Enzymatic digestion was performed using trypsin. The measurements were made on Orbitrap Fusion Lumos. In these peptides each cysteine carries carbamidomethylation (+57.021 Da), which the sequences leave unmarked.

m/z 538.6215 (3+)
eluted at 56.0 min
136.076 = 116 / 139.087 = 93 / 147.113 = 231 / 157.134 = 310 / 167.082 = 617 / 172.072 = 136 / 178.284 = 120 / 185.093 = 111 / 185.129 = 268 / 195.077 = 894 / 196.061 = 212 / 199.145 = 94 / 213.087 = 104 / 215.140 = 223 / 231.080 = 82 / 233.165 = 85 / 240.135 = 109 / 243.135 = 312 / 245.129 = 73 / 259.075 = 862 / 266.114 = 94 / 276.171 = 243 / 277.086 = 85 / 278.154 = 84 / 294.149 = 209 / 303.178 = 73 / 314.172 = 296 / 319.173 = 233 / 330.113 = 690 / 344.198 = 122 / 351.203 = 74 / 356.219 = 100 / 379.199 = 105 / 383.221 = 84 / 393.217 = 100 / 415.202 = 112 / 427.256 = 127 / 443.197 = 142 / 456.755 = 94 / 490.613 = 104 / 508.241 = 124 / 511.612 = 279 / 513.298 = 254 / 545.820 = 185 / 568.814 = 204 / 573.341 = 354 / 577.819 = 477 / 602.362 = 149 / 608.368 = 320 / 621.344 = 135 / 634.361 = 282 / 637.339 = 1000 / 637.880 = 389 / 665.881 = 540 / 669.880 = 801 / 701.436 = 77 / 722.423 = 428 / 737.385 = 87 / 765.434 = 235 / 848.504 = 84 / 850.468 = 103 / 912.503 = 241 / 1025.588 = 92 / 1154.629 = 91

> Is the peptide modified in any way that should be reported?
Yes, modified as follows: oxidation on M2 and oxidation on M12.

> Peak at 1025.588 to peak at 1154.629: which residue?
The gap amounts to 129.041; the matching residue is glutamate (E) at residue mass 129.043.

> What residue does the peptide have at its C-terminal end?
Lysine [K].

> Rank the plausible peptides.
1. QM[Oxidation]ALELFKPFVM[Oxidation]K, probability 99%

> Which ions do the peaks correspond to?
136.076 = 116 unknown / 139.087 = 93 unknown / 147.113 = 231 y1 / 157.134 = 310 int. AL-CO / 167.082 = 617 unknown / 172.072 = 136 unknown / 178.284 = 120 unknown / 185.093 = 111 unknown / 185.129 = 268 int. AL / 195.077 = 894 unknown / 196.061 = 212 unknown / 199.145 = 94 unknown / 213.087 = 104 unknown / 215.140 = 223 int. LE-CO / 231.080 = 82 unknown / 233.165 = 85 unknown / 240.135 = 109 unknown / 243.135 = 312 int. LE / 245.129 = 73 int. PF / 259.075 = 862 b2-NH3 / 266.114 = 94 unknown / 276.171 = 243 int. FK / 277.086 = 85 unknown / 278.154 = 84 unknown / 294.149 = 209 y2 / 303.178 = 73 unknown / 314.172 = 296 int. ALE / 319.173 = 233 y5++ / 330.113 = 690 b3-NH3 / 344.198 = 122 int. PFV / 351.203 = 74 unknown / 356.219 = 100 int. LEL / 379.199 = 105 unknown / 383.221 = 84 y6++ / 393.217 = 100 y3 / 415.202 = 112 unknown / 427.256 = 127 int. ALEL / 443.197 = 142 b4-NH3 / 456.755 = 94 y7++ / 490.613 = 104 unknown / 508.241 = 124 unknown / 511.612 = 279 unknown / 513.298 = 254 y8++ / 545.820 = 185 y9-CH4SO++ / 568.814 = 204 y9-H2O++ / 573.341 = 354 y5-CH4SO / 577.819 = 477 y9++ / 602.362 = 149 y10-CH4SO++ / 608.368 = 320 unknown / 621.344 = 135 unknown / 634.361 = 282 y10++ / 637.339 = 1000 y5 / 637.880 = 389 y11-CH4SO++ / 665.881 = 540 unknown / 669.880 = 801 y11++ / 701.436 = 77 y6-CH4SO / 722.423 = 428 unknown / 737.385 = 87 unknown / 765.434 = 235 y6 / 848.504 = 84 y7-CH4SO / 850.468 = 103 unknown / 912.503 = 241 y7 / 1025.588 = 92 y8 / 1154.629 = 91 y9

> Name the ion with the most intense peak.
The annotation at m/z 637.339 is y5, which stands for the last 5 residues (PFVMK), charge 1+.